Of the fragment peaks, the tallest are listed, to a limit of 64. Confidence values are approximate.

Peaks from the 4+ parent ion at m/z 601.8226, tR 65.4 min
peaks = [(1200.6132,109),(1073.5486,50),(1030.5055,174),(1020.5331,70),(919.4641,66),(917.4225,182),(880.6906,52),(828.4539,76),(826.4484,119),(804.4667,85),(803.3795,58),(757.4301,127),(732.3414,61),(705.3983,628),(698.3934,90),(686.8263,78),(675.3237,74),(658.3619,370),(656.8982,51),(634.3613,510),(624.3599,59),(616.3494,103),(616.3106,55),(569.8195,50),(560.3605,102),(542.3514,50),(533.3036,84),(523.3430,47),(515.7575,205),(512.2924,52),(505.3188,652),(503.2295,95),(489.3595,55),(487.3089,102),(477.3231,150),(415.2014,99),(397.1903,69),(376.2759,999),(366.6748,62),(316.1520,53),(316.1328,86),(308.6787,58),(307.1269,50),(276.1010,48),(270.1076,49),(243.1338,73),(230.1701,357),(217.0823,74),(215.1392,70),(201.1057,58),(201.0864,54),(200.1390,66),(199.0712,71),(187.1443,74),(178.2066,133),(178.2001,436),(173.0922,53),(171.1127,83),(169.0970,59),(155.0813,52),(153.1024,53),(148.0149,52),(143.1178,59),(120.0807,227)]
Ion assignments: 376.2759 = y1 +K(+229.16); 505.3188 = y2 +E; 634.3613 = y3 +E; 705.3983 = y4 +A; 804.4667 = y5 +V; 1020.5331 = y7 +SE; 171.1127 = b2 +LG; 512.2924 = b5 +IPM; 698.3934 = b7 +SV; 1200.6132 = b12; 487.3089 = y2-H2O; 616.3494 = y3-H2O; 308.6787 = y3-H2O²⁺; 153.1024 = b2-H2O; 143.1178 = a2; 173.0922 = int. AE-CO; 199.0712 = int. SE-H2O; 201.0864 = int. AE; 217.0823 = int. SE; 276.1010 = int. M(+15.99)GA; 316.1328 = int. PMS; 316.1520 = int. SEV; 415.2014 = int. PMSV; 675.3237 = int. PMSVLM(+15.99); 230.1701 = cleaved tag
Ranking:
- LGIPMSVLM(+15.99)GANIASEVAEEK(+229.16) - highly likely
PTMs: oxidation on M9 and a TMT 6/10/11-plex tag on K21
Error: +0.9 ppm
Matched intensity: 54%
Protein's organism: Mus musculus
Stretches of unproven order: L1-G2, I3-M5, S6-V7, L8-N12, I13-A14, S15-E16

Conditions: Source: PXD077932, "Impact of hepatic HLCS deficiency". The specimen is from Mus musculus. Sample conditions: run type: fraction series; material: liver; genotype: Hlcs floxed; time: 24 h fasted; tmt mix: eGFP-injected control and iCre-injected Hlcs liver knockout; fraction: 2. The digest was prepared with trypsin. These are HCD spectra acquired on Orbitrap Fusion Lumos.